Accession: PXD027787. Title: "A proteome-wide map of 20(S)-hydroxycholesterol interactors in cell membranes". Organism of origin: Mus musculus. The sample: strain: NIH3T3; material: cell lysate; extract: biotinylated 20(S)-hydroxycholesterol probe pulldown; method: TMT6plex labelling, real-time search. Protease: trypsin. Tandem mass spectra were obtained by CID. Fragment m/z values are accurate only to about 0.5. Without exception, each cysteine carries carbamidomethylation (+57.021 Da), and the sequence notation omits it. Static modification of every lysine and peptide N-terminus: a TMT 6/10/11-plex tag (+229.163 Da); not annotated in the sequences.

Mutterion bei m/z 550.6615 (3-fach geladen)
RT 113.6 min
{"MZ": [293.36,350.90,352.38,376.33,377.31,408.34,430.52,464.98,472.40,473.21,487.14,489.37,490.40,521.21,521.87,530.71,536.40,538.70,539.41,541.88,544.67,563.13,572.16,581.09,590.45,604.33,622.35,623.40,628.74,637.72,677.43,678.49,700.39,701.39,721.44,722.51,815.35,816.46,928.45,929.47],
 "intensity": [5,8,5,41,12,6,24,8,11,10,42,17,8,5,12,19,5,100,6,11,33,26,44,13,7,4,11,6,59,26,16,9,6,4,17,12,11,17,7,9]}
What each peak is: y1 = 376.33, y2 = 489.37, y3 = 590.45, y5 = 816.46, y8++ = 581.09, b7++ = 530.71, b7-H2O++ = 521.87, y2-NH3 or b2-H2O = 472.40, y9++ or b9++ = 637.72, prec-H2O+++ = 544.67
ID: M(+15.99)LRSTEPTIK [98%]
Molecular formula: C66[13C]8H130N16[15N]2O21S | Precursor error: +2.4 ppm